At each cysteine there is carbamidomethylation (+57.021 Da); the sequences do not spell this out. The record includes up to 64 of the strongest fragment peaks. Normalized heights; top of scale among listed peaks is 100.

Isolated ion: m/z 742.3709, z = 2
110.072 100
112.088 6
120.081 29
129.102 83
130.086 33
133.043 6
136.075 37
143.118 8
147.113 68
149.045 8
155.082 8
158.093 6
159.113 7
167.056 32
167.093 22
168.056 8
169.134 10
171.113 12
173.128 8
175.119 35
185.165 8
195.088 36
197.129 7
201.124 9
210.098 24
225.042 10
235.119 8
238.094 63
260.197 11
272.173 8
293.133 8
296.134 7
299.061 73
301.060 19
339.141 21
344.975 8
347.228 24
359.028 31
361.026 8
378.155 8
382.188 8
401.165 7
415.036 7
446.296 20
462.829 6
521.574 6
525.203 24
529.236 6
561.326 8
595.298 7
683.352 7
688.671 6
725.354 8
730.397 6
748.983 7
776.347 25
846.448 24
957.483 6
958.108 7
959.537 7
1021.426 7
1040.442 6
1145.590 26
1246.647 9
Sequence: (carb)-GHTGEIGLDDVSLK - 99%
Modifications: carbamylation on the N-terminus | Calculated monoisotopic mass: 1482.7314 Da | Share of listed intensity explained: 53% | Bonds covered: 9 of 13 | Source protein: Nephronectin (NPNT, Q6UXI9) | Taxon: Homo sapiens | Residues whose order the peaks leave open: G1-H2, G4-E5, G7-D9
Peak assignments:
m/z 110.072: immonium H
m/z 129.102: y1-H2O
m/z 130.086: y1-NH3
m/z 143.118: int IG-CO
m/z 147.113: y1
m/z 171.113: int IG
m/z 173.128: int SL-CO
m/z 201.124: int SL
m/z 210.098: a2
m/z 238.094: b2
m/z 260.197: y2
m/z 296.134: int HTG
m/z 339.141: b3
m/z 347.228: y3
m/z 378.155: b4-H2O
m/z 401.165: int GLDD
m/z 446.296: y4
m/z 525.203: b5
m/z 561.326: y5
m/z 683.352: y13-H2O 2+
m/z 846.448: y8
m/z 959.537: y9
m/z 1145.590: y11
m/z 1246.647: y12

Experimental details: Source species: Homo sapiens. Conditions of this sample: material: lung tissue; clinical group: adjacent non-tumor lung; method: label-free LC-MS/MS, Q Exactive, basic reversed-phase fractionation; fraction: bRPLC fraction 06. The protease here was trypsin. Fragmentation | HCD.